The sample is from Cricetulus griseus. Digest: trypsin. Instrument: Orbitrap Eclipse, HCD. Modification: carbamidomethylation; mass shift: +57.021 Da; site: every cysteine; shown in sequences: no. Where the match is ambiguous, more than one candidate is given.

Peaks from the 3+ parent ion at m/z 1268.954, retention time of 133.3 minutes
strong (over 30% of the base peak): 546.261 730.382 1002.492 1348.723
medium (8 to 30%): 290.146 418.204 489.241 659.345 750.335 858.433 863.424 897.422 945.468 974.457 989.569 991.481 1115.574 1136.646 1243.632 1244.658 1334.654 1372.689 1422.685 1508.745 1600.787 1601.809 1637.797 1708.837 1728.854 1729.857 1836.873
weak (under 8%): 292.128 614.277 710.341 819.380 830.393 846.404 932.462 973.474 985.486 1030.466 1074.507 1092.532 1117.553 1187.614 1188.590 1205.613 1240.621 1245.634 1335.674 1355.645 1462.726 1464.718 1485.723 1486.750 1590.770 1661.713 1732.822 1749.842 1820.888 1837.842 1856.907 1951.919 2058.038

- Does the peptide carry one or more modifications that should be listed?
  No modifications to list.

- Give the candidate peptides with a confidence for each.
  YQTTQQLQTLEQQSASLQQDIEQLGSQAIGAQDR
Estimated confidence: confident, 99%

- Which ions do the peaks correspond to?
  290.146 -> y2, 292.128 -> b2, 418.204 -> y3, 489.241 -> y4, 546.261 -> y5, 659.345 -> y6, 730.382 -> y7, 750.335 -> b6, 846.404 -> b7-NH3, 858.433 -> y8, 863.424 -> b7, 945.468 -> y9, 973.474 -> b8-H2O, 974.457 -> b8-NH3, 985.486 -> y18++, 991.481 -> b8, 1002.492 -> y10, 1074.507 -> b9-H2O, 1092.532 -> b9, 1115.574 -> y11, 1187.614 -> b10-H2O, 1188.590 -> b10-NH3, 1205.613 -> b10, 1243.632 -> y12, 1334.654 -> b11, 1355.645 -> y13-NH3, 1372.689 -> y13, 1462.726 -> b12, 1590.770 -> b13, 1600.787 -> y15, 1728.854 -> y16, 1729.857 -> y16 isotope, 1856.907 -> y17
Probably co-isolated: SLADSLDQAECPDFPYLNTLLR, 2+, precursor 1269.61. Ions: 989.569 -> y8, 1030.466 -> b10, 1136.646 -> y9, 1348.723 -> y11, 1508.745 -> y12, 1637.797 -> y13, 1708.837 -> y14, 1951.919 -> y16